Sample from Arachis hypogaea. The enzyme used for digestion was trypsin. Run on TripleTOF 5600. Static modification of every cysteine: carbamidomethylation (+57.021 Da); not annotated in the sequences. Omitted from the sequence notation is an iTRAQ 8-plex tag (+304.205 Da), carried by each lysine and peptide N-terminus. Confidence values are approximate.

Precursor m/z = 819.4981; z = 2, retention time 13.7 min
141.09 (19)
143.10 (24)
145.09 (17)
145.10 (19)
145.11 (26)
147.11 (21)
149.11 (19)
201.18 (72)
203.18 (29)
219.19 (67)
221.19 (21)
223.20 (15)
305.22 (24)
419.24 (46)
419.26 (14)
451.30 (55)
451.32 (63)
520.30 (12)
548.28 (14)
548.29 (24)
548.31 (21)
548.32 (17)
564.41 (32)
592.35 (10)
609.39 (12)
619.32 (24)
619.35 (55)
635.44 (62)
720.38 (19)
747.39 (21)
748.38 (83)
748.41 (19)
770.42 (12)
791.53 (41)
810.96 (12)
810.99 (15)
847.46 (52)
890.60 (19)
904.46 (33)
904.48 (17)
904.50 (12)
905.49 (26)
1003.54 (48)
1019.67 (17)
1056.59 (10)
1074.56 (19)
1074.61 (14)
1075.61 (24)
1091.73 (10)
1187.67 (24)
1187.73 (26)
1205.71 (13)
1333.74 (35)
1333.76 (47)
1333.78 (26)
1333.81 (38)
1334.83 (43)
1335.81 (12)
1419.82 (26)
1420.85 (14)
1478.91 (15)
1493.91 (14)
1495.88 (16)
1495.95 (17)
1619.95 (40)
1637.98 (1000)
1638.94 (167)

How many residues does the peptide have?
The peptide has 10 residues.

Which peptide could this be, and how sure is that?
NEAEVGVALK
Conf.: 0.99

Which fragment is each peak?
305.22  whole tag
419.26  b1
451.32  y1
520.30  a2
548.29  b2
564.41  y2
635.44  y3
748.38  b4
791.53  y5
810.99  precursor-17^2
890.60  y6
904.46  b6
1003.54  b7
1074.56  b8
1187.67  b9
1637.98  precursor

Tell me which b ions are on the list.
b1, b2, b4, b6, b7, b8 and b9.